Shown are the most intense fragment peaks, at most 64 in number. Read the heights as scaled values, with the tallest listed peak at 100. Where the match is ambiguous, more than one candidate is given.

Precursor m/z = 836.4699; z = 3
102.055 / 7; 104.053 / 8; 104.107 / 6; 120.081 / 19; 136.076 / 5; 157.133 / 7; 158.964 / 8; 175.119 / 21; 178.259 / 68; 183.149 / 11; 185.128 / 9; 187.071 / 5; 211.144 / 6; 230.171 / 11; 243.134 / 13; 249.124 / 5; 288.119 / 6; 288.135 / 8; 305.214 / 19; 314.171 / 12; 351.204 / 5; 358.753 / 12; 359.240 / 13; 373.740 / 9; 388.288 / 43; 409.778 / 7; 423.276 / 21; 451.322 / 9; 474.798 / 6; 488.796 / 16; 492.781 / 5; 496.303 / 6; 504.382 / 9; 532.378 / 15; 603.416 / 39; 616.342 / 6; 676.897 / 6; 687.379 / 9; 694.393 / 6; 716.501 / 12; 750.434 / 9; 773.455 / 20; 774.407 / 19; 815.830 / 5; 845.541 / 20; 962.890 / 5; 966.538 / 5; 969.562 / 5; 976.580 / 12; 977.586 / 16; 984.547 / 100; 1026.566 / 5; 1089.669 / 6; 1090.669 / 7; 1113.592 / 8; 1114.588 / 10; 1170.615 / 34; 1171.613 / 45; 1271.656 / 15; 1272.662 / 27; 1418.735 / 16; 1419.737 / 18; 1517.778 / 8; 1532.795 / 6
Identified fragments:
102.055  Imm-E
104.053  Imm-M
120.081  Imm-F
157.133  AL-CO internal
175.119  y1
183.149  PI-CO internal
185.128  AL internal
187.071  GE internal
211.144  PI internal
243.134  LE internal
249.124  FT internal
288.119  TGE internal
305.214  intact tag
314.171  ALE internal
358.753  b4^2
359.240  y3
423.276  b5^2
488.796  b6^2
492.781  y9^2
504.382  a2
532.378  b2
603.416  b3
616.342  y5
687.379  y6
716.501  b4
774.407  y7
845.541  b5
966.538  y9-H2O
976.580  b6
984.547  y9
1089.669  b7
1090.669  b7 M+1
1113.592  y10
1114.588  y10 M+1
1170.615  y11
1171.613  y11 M+1
1271.656  y12
1418.735  y13
1419.737  y13 M+1
First choice: K[+304.2071]VALEMLFTGEPISAQEALR
Estimated probability: 0.98
Formula: C106[13C]7H188N26[15N]2O33S
Measured neutral mass: 2506.388 Da
Residues whose order the peaks leave open: K1-V2, P12-I13, Q16-E17, A18-L19

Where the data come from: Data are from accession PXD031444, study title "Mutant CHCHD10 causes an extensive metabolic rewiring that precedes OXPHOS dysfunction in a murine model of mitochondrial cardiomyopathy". Sample source (organism): Mus musculus. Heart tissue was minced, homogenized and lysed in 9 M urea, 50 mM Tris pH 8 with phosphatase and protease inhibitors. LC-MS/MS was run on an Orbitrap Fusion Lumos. Sample details: material: heart. Proteolysis was carried out with trypsin. The peptide ions were fragmented by HCD; the mass spectrometer was Orbitrap Fusion Lumos.